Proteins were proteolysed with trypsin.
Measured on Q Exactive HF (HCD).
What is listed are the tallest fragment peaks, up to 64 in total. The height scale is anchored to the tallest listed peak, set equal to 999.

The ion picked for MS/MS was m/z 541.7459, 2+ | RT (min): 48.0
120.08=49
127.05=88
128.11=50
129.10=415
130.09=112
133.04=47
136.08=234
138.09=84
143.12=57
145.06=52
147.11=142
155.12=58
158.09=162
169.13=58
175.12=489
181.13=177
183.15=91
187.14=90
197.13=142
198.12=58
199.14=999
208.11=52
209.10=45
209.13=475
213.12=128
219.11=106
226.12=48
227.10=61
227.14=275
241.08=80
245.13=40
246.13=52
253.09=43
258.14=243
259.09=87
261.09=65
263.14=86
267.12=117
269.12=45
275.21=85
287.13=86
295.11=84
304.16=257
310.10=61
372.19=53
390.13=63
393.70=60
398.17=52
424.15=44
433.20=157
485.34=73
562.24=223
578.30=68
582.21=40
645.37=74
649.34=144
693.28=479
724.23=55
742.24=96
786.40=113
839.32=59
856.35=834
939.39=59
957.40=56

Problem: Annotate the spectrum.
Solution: {"y1 +R": 175.12, "y2 +E": 304.16, "y3 +E": 433.20, "y4 +E": 562.24, "y5 +M": 693.28, "y6 +Y": 856.35, "y7 +T": 957.40, "b2 +[+26.0157]-VT": 227.14, "y1-NH3": 158.09, "y2-NH3": 287.13, "y6-NH3": 839.32, "y7-H2O": 939.39, "b2-H2O": 209.13, "b3-H2O": 372.19, "a2": 199.14, "internal EE-H2O": 241.08, "internal EE": 259.09, "internal ME": 261.09, "internal YM-CO": 267.12, "internal YM": 295.11, "internal MEE": 390.13, "internal YME": 424.15, "immonium Y": 136.08}

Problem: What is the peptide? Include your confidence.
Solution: [+26.0157]-VTYMEEER (confidence 90%)